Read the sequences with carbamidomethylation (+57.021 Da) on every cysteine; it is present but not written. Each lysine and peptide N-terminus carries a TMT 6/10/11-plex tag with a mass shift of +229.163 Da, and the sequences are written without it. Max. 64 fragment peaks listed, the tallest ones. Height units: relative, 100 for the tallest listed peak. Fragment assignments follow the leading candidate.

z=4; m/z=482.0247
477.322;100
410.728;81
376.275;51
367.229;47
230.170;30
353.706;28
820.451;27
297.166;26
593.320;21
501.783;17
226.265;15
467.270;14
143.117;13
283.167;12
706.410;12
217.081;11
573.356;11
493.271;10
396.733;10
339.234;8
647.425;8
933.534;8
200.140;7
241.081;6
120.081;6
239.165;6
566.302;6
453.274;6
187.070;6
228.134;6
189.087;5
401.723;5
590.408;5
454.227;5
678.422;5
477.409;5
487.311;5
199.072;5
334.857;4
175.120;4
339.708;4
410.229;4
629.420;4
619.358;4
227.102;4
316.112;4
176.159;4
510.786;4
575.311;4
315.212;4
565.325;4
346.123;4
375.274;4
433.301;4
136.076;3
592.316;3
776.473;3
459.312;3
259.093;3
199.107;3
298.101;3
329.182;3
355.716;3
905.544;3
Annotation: 376.275 y1, 477.322 y2, 239.165 y2(2+), 590.408 y3, 647.425 y4, 776.473 y5, 367.229 b1, 593.320 b3, 297.166 b3(2+), 706.410 b4, 353.706 b4(2+), 820.451 b5, 410.728 b5(2+), 933.534 b6, 467.270 b6(2+), 510.786 b7(2+), 575.311 b8(2+), 459.312 y2-18, 629.420 y4-18, 315.212 y4-18(2+), 401.723 b5-18(2+), 501.783 b7-18(2+), 566.302 b8-18(2+), 339.234 a1, 565.325 a3, 905.544 a6, 187.070 EG internal, 189.087 SE-28 internal, 199.072 SE-18 internal, 199.107 PE-28 internal, 200.140 LN-28 internal, 217.081 SE internal, 227.102 PE internal, 228.134 LN internal, 241.081 EE-18 internal, 259.093 EE internal, 298.101 EEG-18 internal, 316.112 EEG internal, 346.123 SEE internal, 454.227 PELN internal, 230.170 whole tag
Peptide candidates:
* HPELNISEEGITK [very strong]
Intensity explained: 81%
Species: Homo sapiens

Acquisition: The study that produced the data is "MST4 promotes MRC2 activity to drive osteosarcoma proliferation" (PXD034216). Sample source (organism): Homo sapiens. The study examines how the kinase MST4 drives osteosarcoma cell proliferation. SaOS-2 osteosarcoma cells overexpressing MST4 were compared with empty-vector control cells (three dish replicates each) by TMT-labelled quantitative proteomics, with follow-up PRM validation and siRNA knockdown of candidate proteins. The sample: strain: SaOS-2; material: osteosarcoma cells; tmt mix: MST4 overexpression and empty vector control, three replicates each. Digested with trypsin. Instrument and fragmentation method: Orbitrap Fusion, HCD.